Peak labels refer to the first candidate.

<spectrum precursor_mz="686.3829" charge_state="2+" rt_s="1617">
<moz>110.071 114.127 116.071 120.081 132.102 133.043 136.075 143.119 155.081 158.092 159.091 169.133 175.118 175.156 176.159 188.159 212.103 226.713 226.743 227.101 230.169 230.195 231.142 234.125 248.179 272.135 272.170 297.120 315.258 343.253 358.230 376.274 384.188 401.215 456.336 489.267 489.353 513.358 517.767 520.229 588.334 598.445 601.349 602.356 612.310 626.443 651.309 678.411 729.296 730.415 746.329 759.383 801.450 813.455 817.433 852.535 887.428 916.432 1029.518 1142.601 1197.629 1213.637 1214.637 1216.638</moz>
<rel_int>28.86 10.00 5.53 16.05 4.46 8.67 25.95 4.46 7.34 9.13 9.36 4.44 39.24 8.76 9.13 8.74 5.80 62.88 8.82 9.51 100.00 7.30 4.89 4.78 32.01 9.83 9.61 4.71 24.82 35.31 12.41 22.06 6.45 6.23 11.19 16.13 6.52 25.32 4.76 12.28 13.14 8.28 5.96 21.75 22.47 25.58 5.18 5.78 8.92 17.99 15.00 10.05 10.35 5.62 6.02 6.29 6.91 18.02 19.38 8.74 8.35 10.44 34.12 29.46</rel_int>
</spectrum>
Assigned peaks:
133.043	imm(C(cam))
158.092	y1-NH3
175.118	y1
230.169	intact tag
272.135	y2-NH3
315.258	a1
343.253	b1
456.336	b2
513.358	b3
520.229	y4
598.445	a4
626.443	b4
729.296	y6-NH3
746.329	y6
852.535	b6
916.432	y8
1029.518	y9
1197.629	b9
Putative IDs:
  [TMT6plex]-LIGLPEAC[Carbamidomethyl]NR (prob. 0.99)
Mods: a TMT 6/10/11-plex tag on the N-terminus and carbamidomethylation on C8 | Chemical formula: C56[13C]4H103N16[15N]O17S | Monoisotopic mass: 1370.7543 Da | Precursor error: -2.2 ppm | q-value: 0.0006 | Neutral mass: 1370.751 Da | Residues the ladder does not order: P5-E6, A7-N9

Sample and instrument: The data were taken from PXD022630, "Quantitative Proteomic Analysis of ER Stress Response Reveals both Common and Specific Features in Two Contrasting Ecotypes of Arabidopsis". The origin of the sample is Arabidopsis thaliana. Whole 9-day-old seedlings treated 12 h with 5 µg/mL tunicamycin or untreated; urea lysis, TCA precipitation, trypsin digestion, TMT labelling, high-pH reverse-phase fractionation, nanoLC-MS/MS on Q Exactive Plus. Sample details: material: whole seedlings. Proteolytic enzyme: trypsin. The technique used to fragment the peptides was HCD.